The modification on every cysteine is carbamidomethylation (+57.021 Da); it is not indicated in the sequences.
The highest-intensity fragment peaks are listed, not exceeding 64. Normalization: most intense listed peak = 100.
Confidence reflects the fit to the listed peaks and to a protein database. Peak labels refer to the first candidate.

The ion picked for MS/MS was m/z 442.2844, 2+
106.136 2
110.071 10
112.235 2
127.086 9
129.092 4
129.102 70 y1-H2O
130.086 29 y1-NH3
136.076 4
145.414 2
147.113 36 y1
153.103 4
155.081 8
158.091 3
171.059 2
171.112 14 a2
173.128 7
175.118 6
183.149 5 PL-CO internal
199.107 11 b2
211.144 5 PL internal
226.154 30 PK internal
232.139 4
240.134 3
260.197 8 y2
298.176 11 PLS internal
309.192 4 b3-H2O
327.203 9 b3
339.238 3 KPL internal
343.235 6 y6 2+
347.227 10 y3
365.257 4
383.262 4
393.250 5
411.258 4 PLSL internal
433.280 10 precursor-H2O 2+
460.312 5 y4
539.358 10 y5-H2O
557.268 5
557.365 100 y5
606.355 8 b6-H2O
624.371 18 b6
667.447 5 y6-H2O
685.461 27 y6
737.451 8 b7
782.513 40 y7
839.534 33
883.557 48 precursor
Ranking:
1. TPKPLSLK [high]
Elemental formula: C41H74N10O11; Calculated mass: 882.5539 Da; Precursor error: +0.4 ppm; Backbone bonds with an ion: 7 of 7; Observed mass: 882.554 Da

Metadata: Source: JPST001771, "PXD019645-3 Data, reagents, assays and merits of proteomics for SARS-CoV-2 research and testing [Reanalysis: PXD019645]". Conditions of this sample: material: cells. The enzyme used for digestion was trypsin. Mass spectrometer used: Orbitrap Fusion Lumos.